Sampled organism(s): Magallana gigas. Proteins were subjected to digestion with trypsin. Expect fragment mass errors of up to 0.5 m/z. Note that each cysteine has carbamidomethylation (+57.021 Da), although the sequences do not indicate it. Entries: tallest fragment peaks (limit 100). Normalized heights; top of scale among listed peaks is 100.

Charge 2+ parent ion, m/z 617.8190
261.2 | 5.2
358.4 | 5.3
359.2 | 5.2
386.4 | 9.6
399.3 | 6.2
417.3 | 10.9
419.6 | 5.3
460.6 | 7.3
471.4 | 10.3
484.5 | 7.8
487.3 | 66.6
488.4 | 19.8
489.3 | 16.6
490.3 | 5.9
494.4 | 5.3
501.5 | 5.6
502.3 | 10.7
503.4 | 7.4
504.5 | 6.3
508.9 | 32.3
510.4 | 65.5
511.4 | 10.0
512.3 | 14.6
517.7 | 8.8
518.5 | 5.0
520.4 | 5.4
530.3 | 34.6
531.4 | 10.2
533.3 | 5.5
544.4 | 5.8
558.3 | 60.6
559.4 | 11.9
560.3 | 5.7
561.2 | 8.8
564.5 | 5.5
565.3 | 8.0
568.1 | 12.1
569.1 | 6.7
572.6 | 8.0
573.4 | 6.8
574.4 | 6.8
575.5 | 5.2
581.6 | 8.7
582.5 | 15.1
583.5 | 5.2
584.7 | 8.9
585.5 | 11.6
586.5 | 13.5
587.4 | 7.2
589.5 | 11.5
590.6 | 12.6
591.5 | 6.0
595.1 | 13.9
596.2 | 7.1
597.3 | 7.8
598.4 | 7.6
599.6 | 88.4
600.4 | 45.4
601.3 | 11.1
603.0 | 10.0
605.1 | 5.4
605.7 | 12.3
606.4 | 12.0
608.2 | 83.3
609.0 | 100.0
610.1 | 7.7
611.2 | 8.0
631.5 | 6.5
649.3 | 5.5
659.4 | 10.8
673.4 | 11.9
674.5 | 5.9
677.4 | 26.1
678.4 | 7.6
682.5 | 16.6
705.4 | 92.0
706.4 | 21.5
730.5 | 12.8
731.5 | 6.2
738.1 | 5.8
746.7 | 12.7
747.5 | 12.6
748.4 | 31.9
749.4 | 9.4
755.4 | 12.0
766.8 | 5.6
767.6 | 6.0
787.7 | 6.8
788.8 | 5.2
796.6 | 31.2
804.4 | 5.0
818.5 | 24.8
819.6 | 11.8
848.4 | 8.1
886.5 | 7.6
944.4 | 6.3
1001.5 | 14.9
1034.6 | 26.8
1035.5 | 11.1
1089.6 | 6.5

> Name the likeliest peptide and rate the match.
VTSEIFAPNEK
Reliability: 99%
Lower-ranked matches: none close

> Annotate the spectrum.
b4-18: 399.3
b4: 417.3
y4: 487.3
y4+i: 488.4
a5: 502.3
b5-18: 512.3
b5: 530.3
b5+i: 531.4
y5: 558.3
y5+i: 559.4
p-18(2+): 609.0
b6-18: 659.4
b6: 677.4
b6+i: 678.4
y6: 705.4
y6+i: 706.4
b7-18: 730.5
b7-18+i: 731.5
b7: 748.4
b7+i: 749.4
y7: 818.5
y7+i: 819.6
y9: 1034.6
y9+i: 1035.5

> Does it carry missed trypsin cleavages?
No, none.

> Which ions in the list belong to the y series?
y4, y5, y6, y7 and y9.

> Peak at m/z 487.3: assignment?
m/z 487.3 is y4: the last 4 residues (PNEK), charge 1+.

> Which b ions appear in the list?
b4, b5, b6 and b7.